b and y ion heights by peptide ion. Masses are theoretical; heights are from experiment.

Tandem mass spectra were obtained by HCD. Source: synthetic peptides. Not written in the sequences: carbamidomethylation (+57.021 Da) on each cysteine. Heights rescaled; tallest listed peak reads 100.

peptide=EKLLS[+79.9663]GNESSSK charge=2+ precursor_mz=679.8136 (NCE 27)
147.113	29	y1
234.145	28	y2
258.145	58	b2
371.229	74	b3
408.209	53	y4
484.313	42	b4
615.292	34	y11++
708.316	72	y7
875.314	100	y8
988.398	45	y9
1101.482	96	y10

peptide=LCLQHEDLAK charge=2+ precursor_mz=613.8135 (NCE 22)
147.113	41	y1
218.150	27	y2
274.122	93	b2
331.234	52	y3
387.206	29	b3
446.261	15	y4
477.256	34	y8++
515.265	23	b4
540.761	5	b9++
557.271	97	y9++
575.304	28	y5
652.324	21	b5
712.362	66	y6
781.366	13	b6
840.421	43	y7
896.393	54	b7
953.505	100	y8
1009.477	26	b8
1080.514	65	b9

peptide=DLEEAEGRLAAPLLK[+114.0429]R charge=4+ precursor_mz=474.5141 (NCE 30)
175.119	15	y1
229.118	43	b2
265.674	5	y3++
322.216	2	y4++
358.161	10	b3
370.742	100	y5++
406.261	5	y6++
417.257	46	y2
450.707	9	b8++
470.284	4	y12+++
487.203	3	b4
507.249	4	b9++
530.341	95	y3
542.767	9	b10++
576.372	3	y9++
578.286	6	b11++
604.883	32	y10++
643.425	38	y4
669.404	38	y11++
704.923	68	y12++
740.478	71	y5
769.444	11	y13++
811.515	9	y6
900.406	2	b8
1013.490	2	b9
1084.527	4	b10
1155.564	6	b11

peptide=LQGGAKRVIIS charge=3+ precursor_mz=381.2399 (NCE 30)
106.050	65	y1
219.134	35	y2
242.150	52	b2
405.751	24	b8++
422.274	15	y8++
450.785	100	y9++
462.293	29	b9++
514.814	40	y10++
587.388	15	y5
810.494	11	b8
843.541	13	y8